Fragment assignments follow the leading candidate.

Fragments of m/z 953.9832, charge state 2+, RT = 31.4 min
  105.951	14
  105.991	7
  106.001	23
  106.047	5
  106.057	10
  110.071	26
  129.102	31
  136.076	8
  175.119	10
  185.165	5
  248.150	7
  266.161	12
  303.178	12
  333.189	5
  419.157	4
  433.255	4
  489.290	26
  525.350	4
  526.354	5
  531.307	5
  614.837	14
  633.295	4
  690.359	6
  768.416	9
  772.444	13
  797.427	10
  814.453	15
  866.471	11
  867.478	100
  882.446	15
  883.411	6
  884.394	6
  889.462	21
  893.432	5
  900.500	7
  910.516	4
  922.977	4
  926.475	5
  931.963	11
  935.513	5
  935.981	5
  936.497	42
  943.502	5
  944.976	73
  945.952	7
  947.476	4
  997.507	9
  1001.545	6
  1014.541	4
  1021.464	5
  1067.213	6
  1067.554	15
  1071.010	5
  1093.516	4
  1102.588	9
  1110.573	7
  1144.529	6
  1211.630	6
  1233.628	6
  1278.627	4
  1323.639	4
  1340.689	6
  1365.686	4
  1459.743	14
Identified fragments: imm Y 136.076, y1 175.119, y3 333.189, b4-H2O 419.157, y4 489.290, y11 2+ 614.837, y7-NH3 797.427, y7 814.453, y16 2+ 889.462, b8 893.432, y8-NH3 926.475, y8 943.502, prec-H2O 2+ 944.976, y9-NH3 997.507, y9 1014.541, b10 1093.516, y10-NH3 1110.573, y11-NH3 1211.630, y12-NH3 1340.689
Sequence: EGYSIETLAEPLDRGTR
Certainty: almost certain
Elemental formula: C81H131N23O30 | Error: +4.5 ppm | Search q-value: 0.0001 | Order taken from the database: G2-E6, T7-L8, P11-D13, G15-T16

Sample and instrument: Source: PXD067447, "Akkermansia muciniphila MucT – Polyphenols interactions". Organism of origin: Akkermansia muciniphila ATCC BAA-835. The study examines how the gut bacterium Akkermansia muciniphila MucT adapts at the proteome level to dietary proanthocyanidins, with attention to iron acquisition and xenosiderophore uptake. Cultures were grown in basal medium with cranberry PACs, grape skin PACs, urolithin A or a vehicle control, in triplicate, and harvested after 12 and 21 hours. Digestion: trypsin. MS/MS on Orbitrap Exploris 480, fragmentation by HCD.